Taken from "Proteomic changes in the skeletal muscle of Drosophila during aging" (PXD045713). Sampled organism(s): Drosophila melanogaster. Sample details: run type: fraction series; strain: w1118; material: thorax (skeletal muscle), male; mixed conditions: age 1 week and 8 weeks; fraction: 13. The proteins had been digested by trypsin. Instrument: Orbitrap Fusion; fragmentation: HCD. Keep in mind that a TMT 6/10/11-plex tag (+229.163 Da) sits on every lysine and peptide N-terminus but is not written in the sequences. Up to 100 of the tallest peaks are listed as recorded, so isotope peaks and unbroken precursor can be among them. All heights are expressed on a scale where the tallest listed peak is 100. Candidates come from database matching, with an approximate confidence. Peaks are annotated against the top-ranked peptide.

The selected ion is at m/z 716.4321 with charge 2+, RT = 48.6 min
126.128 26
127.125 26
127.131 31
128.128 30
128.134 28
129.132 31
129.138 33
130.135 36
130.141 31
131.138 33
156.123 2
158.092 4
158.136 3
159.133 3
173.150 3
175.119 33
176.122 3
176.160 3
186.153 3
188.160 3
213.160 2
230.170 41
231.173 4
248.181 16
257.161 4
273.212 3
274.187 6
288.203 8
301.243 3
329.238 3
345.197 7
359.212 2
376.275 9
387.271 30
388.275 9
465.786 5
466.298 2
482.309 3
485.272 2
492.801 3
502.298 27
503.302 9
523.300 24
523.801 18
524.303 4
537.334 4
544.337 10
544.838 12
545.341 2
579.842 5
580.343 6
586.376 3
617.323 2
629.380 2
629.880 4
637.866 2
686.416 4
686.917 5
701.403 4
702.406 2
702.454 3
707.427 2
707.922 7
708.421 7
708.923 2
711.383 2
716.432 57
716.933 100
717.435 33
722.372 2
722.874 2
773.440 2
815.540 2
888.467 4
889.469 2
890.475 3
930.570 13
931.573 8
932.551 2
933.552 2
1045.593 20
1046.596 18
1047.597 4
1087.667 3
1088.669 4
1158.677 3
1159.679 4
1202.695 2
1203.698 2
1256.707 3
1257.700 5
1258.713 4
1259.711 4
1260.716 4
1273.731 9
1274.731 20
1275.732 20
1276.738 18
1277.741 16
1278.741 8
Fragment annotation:
- y1+, 175.119
- y2+, 274.187
- y3+, 387.271
- y4+, 502.298
- y5+, 617.323
- y7+, 1087.667
- y7++, 544.337
- b1+, 345.197
- b2+, 702.454
- b3+, 815.540
- b4+, 930.570
- b4++, 465.786
- b5+, 1045.593
- b5++, 523.300
- b6+, 1158.677
- b6++, 579.842
- b7++, 629.380
- y1-NH3+, 158.092
- y2-NH3+, 257.161
- y4-NH3+, 485.272
- precursor-H2O++, 707.427
- precursor-NH3++, 707.922
- precursor++, 716.432
- internal-IV, 213.160
- internal-KLD, 586.376
- internal-KLDD, 701.403
- cleaved tag, 230.170
- tag reporter, 126.128
- tag reporter, 127.125
- tag reporter, 127.131
- tag reporter, 128.128
- tag reporter, 128.134
- tag reporter, 129.132
- tag reporter, 129.138
- tag reporter, 130.135
- tag reporter, 130.141
- tag reporter, 131.138
- y1+ 13C, 176.122
- cleaved tag 13C, 231.173
- y3+ 13C, 388.275
- y4+ 13C, 503.302
- b5++ 13C, 523.801
- b5++ 13C2, 524.303
- y7++ 13C, 544.838
- y7++ 13C2, 545.341
- b6++ 13C, 580.343
- internal-KLDD 13C, 702.406
- precursor-NH3++ 13C, 708.421
- precursor-NH3++ 13C2, 708.923
- precursor++ 13C, 716.933
- precursor++ 13C2, 717.435
- b4+ 13C, 931.573
- b5+ 13C, 1046.596
- b5+ 13C2, 1047.597
- y7+ 13C, 1088.669
Top candidate: DKLDDIVR
Certainty: confident, 99%
PTMs: only the fixed ones; Theoretical neutral mass: 1430.8499 Da; Precursor mass error: -0.2 ppm; Explained intensity: 79%; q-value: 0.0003; Species: Drosophila melanogaster